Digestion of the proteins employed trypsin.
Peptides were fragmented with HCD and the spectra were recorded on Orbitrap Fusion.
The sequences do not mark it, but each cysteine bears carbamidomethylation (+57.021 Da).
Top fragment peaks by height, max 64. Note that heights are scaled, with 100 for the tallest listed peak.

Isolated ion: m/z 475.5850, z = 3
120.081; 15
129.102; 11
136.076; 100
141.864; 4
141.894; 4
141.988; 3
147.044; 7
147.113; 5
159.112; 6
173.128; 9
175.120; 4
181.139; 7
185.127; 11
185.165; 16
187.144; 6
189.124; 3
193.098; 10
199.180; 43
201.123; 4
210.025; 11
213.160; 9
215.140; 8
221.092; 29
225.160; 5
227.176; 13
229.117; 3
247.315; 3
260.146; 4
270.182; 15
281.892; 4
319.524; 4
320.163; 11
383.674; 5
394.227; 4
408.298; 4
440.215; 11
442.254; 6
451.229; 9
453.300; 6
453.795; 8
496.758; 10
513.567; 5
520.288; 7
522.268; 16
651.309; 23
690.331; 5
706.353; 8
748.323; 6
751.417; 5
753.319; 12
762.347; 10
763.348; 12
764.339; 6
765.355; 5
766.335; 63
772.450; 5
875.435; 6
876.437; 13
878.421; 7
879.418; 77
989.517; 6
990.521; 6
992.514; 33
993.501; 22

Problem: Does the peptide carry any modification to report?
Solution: Yes, a heavy SILAC label on R12.

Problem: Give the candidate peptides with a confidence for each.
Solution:
* YGVIILDEAHER[+10.0083] 0.99

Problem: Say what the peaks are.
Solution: [(136.076, "imm. Y"), (185.127, "y1"), (185.165, "VI-CO internal"), (193.098, "a2"), (199.180, "II-CO internal"), (201.123, "LD-CO internal"), (213.160, "VI internal"), (221.092, "b2"), (227.176, "II internal"), (229.117, "LD internal"), (270.182, "GVI internal"), (320.163, "b3"), (383.674, "y6++"), (440.215, "y7++"), (451.229, "y3"), (496.758, "y8++"), (522.268, "y4"), (651.309, "y5"), (748.323, "y6-H2O"), (766.335, "y6"), (879.418, "y7"), (992.514, "y8")]

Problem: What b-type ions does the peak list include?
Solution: b2 and b3.

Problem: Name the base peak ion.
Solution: m/z 136.076 represents imm. Y, namely the immonium ion of tyrosine.

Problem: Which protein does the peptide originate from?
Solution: ATP-dependent RNA helicase DHX15 (DHX15, O43143), residues 254 to 265.

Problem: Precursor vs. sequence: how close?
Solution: Theory gives m/z 475.5851; the error is then -0.2 ppm.